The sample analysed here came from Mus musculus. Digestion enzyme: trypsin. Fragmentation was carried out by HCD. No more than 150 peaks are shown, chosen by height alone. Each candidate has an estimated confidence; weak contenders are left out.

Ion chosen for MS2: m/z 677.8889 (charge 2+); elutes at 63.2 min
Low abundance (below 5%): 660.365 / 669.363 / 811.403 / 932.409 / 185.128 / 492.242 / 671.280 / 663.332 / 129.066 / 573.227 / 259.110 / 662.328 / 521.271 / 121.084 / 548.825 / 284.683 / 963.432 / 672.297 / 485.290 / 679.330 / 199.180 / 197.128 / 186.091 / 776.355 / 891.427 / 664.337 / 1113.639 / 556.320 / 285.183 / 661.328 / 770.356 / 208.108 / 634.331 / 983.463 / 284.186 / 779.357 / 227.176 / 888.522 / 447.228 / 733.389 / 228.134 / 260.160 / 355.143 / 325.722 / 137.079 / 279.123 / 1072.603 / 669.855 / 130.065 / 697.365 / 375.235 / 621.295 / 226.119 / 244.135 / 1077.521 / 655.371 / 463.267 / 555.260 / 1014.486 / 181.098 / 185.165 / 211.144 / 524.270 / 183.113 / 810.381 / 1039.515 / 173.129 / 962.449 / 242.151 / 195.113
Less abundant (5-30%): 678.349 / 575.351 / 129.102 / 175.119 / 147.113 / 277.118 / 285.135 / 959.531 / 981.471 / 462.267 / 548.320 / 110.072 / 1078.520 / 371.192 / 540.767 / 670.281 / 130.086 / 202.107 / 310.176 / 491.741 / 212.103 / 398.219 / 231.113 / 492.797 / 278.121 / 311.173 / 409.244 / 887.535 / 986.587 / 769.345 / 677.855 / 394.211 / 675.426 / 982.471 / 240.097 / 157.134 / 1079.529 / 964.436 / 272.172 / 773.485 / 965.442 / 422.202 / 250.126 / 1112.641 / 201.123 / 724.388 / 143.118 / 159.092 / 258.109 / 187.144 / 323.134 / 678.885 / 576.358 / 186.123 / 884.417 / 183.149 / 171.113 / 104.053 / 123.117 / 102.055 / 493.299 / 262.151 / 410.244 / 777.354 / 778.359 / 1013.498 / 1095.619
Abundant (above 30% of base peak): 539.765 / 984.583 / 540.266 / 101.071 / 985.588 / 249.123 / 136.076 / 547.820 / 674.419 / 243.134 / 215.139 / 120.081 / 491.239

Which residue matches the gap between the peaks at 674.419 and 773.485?
Gap 99.066: valine (V), residue mass 99.068.

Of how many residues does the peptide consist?
12 residues in total.

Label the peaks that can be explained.
immonium Q 101.071
immonium E 102.055
y1 175.119
a2 215.139
b2 243.134
b2 isotope 244.135
y2 262.151
internal PNV 311.173
b3 371.192
y3 375.235
y4 462.267
y4 isotope 463.267
y9²⁺ 492.797
y9²⁺ isotope 493.299
y10-H2O²⁺ 547.820
y10-H2O²⁺ isotope 548.320
y10-H2O²⁺ 2nd isotope 548.825
y5 575.351
y5 isotope 576.358
y6 674.419
y6 isotope 675.426
y7 773.485
y8 887.535
y9 984.583
y9 isotope 985.588
y9 2nd isotope 986.587
y10-NH3 1095.619
y10 1112.641
y10 isotope 1113.639

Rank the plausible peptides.
  LEQPNVVISLSR [0.99]
Probably mixed in: EFPPC[+57.0215]SIDVYK [z=2] - y1 147.113, b2 277.118, y2 310.176, y3 409.244, y4 524.270, y6 724.388, y7 884.417, y8 981.471, y9 1078.520